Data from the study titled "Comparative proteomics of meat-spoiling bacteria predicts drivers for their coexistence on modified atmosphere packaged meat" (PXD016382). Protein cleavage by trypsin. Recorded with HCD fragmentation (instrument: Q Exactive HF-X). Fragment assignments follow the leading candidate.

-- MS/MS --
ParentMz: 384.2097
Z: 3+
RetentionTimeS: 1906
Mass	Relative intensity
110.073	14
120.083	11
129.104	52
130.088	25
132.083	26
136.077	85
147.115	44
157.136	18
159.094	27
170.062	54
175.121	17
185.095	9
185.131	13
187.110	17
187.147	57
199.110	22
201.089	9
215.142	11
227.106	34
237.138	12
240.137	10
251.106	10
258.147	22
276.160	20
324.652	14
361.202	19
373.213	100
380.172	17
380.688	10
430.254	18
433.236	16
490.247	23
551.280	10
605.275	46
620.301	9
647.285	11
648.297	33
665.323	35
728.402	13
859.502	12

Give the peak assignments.
147.115 y1 +K
276.160 y2 +E
373.213 y3 +P
187.110 y3^2
728.402 y7
433.236 y8^2 +H
551.280 b5
665.323 b6 +N
129.104 y1-H2O
130.088 y1-NH3
258.147 y2-H2O
648.297 b6-NH3
324.652 b6-NH3^2
380.172 int HGAN
110.073 immonium H
159.094 immonium W

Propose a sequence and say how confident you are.
- WVHGANIPEK | confident, 99%

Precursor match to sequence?
The error is +12.3 ppm, given a calculated m/z of 384.2050.

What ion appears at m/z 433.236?
m/z 433.236 is y8^2: the last 8 residues (HGANIPEK), charge 2+.